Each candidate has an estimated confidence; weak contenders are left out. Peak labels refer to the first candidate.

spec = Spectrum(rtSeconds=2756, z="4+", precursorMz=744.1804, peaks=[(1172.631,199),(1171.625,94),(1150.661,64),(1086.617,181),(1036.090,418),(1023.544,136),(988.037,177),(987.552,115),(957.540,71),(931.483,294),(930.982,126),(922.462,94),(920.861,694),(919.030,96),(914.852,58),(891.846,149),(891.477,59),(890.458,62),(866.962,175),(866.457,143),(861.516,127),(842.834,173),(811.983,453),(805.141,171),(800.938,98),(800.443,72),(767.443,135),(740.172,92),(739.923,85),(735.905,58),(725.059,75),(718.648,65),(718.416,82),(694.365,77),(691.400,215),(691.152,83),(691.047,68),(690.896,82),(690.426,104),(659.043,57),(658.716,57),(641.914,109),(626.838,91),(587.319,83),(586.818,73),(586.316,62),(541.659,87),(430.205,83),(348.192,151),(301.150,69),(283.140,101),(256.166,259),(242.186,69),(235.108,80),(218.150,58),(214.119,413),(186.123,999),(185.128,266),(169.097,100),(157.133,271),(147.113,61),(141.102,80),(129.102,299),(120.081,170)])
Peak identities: y(1) +K 147.11; y(2) +A 218.15; y(12)^2 641.91; y(15)^2 +PQD 811.98; y(15)^3 541.66; y(16)^2 +V 861.52; y(17)^2 +D 919.03; y(18)^2 +H 987.55; y(18)^3 658.72; y(19)^2 +P 1036.09; y(20)^2 +T 1086.62; y(21)^2 +K 1150.66; y(21)^3 767.44; y(22)^3 +L 805.14; y(23)^3 +I 842.83; y(24)^3 +F 891.85; y(25)^3 +S 920.86; y(25)^4 690.90; b(2) +NV 214.12; b(3) +S 301.15; b(11)^2 626.84; y(1)-H2O 129.10; y(13)-H2O^2 690.43; b(3)-H2O 283.14; b(4)-H2O 430.21; a(2) 186.12; p-NH3^4 739.92; LA-CO internal 157.13; LA internal 185.13; SF internal 235.11; LK internal 242.19; SFI internal 348.19; immonium F 120.08; y(25)^4 13C 691.15; y(25)^4 13C2 691.40; p-NH3^4 13C 740.17
Top hit: NVSFILKTPHDVPQDILSRLAILANAK
Posterior probability: 99%
Next best: none
Mods: none
Formula: C135H225N37O38
Calculated monoisotopic mass: 2972.6811 Da
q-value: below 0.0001

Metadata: The origin of the sample is Akkermansia muciniphila ATCC BAA-835. The sample: strain: MucT (ATCC BAA-835); material: cells; medium: basal medium; treatment: vehicle control; time: 21 h. Protease used: trypsin. Peptides were fragmented with HCD and the spectra were recorded on Orbitrap Exploris 480.